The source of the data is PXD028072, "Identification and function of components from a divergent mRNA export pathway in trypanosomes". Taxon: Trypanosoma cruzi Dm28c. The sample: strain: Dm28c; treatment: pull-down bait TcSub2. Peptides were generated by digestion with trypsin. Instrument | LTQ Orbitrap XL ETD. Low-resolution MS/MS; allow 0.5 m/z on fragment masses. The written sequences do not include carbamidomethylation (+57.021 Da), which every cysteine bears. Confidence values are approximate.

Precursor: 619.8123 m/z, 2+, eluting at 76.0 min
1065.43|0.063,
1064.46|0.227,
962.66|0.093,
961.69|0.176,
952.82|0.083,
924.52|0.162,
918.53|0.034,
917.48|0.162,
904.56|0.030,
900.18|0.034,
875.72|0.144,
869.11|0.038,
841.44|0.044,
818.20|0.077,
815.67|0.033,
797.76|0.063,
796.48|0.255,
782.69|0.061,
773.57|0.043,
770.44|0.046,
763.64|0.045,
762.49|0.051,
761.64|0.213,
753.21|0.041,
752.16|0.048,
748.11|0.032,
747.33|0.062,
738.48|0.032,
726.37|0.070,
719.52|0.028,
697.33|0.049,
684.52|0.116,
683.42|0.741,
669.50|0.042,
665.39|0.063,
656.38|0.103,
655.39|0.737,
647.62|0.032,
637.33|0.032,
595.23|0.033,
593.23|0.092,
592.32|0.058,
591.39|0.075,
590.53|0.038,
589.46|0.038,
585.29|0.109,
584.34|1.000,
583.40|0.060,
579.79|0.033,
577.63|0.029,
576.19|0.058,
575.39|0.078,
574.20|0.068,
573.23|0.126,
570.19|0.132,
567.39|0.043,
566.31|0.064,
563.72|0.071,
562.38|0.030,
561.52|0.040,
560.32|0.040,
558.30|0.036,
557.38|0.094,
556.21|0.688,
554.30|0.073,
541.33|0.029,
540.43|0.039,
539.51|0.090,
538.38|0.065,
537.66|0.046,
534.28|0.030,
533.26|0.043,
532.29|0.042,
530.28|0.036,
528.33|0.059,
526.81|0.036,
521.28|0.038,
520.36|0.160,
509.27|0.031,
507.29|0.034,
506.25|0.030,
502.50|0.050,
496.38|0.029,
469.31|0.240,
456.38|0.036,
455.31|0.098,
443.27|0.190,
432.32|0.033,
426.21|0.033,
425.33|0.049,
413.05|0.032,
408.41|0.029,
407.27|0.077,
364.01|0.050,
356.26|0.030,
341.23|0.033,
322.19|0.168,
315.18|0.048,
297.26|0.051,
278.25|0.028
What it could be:
#1 (+27.99)-SAQQLVDFFR (prob. 80%)
#2 S(+27.99)AQQLVDFFR (prob. 10%)
Protein match: RNA-binding protein (TCDM_05647, V5BDL5)
Taxon: Trypanosoma cruzi
Peak identities (first sequence): b3-H2O at 297.26, b3 at 315.18, y2 at 322.19, b4 at 443.27, y3 at 469.31, b5-H2O at 538.38, b5 at 556.21, b5 M+1 at 557.38, y4-H2O at 566.31, y4 at 584.34, y4 M+1 at 585.29, b6-H2O at 637.33, b6 at 655.39, b6 M+1 at 656.38, y5-H2O at 665.39, y5 at 683.42, y5 M+1 at 684.52, b7 at 770.44, y6 at 796.48, b8 at 917.48, b8 M+1 at 918.53, y7 at 924.52, b9 at 1064.46, b9 M+1 at 1065.43